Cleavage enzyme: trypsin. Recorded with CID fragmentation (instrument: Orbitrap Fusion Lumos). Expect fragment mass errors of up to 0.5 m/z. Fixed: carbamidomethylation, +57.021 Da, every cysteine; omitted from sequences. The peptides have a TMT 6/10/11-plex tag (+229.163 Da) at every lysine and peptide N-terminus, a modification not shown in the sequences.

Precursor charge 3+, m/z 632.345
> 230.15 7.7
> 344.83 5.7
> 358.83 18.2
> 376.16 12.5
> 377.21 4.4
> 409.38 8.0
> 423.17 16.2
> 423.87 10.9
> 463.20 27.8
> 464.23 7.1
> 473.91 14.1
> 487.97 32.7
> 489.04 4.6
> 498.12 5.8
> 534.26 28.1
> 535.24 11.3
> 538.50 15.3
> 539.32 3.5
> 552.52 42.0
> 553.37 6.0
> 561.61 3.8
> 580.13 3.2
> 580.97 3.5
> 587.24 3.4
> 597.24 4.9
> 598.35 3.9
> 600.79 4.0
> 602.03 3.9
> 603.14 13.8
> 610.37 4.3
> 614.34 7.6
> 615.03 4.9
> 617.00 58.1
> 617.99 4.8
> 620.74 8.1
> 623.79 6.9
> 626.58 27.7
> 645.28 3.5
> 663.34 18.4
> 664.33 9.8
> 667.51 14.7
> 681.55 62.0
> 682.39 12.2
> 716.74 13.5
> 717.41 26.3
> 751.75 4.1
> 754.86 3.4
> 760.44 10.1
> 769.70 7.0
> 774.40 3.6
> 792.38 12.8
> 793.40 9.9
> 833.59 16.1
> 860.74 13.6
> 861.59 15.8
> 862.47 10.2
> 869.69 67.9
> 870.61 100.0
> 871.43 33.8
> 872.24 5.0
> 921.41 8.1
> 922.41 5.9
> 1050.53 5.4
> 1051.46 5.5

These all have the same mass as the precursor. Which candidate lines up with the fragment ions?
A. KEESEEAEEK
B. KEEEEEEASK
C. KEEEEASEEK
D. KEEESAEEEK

Best fit: B
Matches among the b and y ions: 7 for A, 16 for B, 11 for C and 9 for D.

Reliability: 0.99
Matched peaks:
mz,ion
376.16,y1
463.20,y2
534.26,y3
663.34,y4
792.38,y5
921.41,y6
1050.53,y7
587.24,b1
358.83,b2++
423.17,b3++
487.97,b4++
552.52,b5++
617.00,b6++
681.55,b7++
716.74,b8++
760.44,b9++
645.28,y4-H2O
774.40,y5-H2O
626.58,prec-H2O+++
377.21,y1 13C
464.23,y2 13C
535.24,y3 13C
664.33,y4 13C
922.41,y6 13C